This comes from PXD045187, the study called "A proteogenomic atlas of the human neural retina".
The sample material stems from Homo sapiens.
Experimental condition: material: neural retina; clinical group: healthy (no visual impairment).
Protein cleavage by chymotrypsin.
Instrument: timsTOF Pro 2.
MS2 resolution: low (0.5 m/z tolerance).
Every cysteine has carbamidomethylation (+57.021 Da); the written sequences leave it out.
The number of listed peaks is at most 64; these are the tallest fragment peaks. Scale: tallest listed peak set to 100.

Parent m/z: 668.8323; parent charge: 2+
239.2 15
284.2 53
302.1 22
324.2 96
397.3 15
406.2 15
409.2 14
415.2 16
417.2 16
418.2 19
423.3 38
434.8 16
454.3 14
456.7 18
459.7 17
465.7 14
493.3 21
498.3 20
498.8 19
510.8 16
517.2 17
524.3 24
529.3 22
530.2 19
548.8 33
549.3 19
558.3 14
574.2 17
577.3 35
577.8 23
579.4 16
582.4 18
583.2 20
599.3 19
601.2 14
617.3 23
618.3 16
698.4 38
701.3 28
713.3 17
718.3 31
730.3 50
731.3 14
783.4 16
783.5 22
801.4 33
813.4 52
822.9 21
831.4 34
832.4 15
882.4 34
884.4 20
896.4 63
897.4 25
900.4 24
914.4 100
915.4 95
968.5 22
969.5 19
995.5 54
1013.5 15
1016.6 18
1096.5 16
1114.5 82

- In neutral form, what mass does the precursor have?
  1335.650 Da, obtained as 2 × (m/z − 1.00728).

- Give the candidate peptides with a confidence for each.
  IAVIGDEDTVTGF
Posterior probability: 0.99

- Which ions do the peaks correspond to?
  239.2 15 ?
284.2 53 b3
302.1 22 ?
324.2 96 y3
397.3 15 b4
406.2 15 ?
409.2 14 ?
415.2 16 ?
417.2 16 ?
418.2 19 ?
423.3 38 y4
434.8 16 ?
454.3 14 b5
456.7 18 ?
459.7 17 ?
465.7 14 ?
493.3 21 ?
498.3 20 ?
498.8 19 ?
510.8 16 ?
517.2 17 ?
524.3 24 y5
529.3 22 ?
530.2 19 ?
548.8 33 ?
549.3 19 ?
558.3 14 ?
574.2 17 ?
577.3 35 ?
577.8 23 ?
579.4 16 ?
582.4 18 ?
583.2 20 ?
599.3 19 ?
601.2 14 ?
617.3 23 ?
618.3 16 ?
698.4 38 b7
701.3 28 ?
713.3 17 ?
718.3 31 ?
730.3 50 ?
731.3 14 ?
783.4 16 ?
783.5 22 ?
801.4 33 ?
813.4 52 b8
822.9 21 ?
831.4 34 ?
832.4 15 ?
882.4 34 ?
884.4 20 ?
896.4 63 b9-H2O
897.4 25 b9-H2O iso1
900.4 24 ?
914.4 100 b9
915.4 95 ?
968.5 22 ?
969.5 19 ?
995.5 54 b10-H2O
1013.5 15 b10
1016.6 18 ?
1096.5 16 b11-H2O
1114.5 82 b11

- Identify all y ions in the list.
  y3, y4 and y5.

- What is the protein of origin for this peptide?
  V-type proton ATPase subunit F (ATP6V1F, Q16864), residues 8 to 20.

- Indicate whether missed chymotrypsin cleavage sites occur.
  The peptide contains none.

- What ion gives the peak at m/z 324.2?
  It is y3 at m/z 324.2: the last 3 residues (TGF), charge 1+.